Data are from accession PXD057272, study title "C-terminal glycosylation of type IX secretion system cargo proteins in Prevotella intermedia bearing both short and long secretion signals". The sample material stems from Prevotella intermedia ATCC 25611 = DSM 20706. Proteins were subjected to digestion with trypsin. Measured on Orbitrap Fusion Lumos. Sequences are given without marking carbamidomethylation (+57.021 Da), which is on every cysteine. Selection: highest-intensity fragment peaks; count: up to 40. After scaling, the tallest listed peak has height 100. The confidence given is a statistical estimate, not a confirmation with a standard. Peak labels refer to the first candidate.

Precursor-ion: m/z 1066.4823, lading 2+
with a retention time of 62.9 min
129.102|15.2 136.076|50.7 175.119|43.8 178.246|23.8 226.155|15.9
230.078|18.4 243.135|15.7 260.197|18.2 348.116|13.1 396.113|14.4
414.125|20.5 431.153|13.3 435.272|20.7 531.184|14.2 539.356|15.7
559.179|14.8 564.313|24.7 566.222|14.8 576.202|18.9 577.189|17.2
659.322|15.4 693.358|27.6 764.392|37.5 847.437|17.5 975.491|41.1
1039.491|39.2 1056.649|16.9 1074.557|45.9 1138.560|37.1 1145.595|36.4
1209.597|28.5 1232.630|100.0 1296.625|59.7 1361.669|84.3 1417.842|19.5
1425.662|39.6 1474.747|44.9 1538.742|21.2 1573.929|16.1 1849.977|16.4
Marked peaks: y11-64 = 1232.630 | y12-64 = 1361.669 | y11 = 1296.625 | Y immonium = 136.076 | y9-64 = 1074.557 | y13-64 = 1474.747 | y1 = 175.119 | y8-64 = 975.491 | y12 = 1425.662 | y8 = 1039.491 | y6 = 764.392 | y9 = 1138.560 | y10-64 = 1145.595 | y10 = 1209.597 | y5 = 693.358 | y4 = 564.313 | y13 = 1538.742 | y3 = 435.272 | b5-17 = 414.125 | b6-18 = 576.202 | b2 = 230.078 | y7-64 = 847.437 | b6-17 = 577.189 | int(LE) = 243.135 | b5 = 431.153
Call: DNSGGYLESAVQM(+15.99)AEEFLR (high)
PTMs: oxidation on M13; Bonds covered: 13 of 18; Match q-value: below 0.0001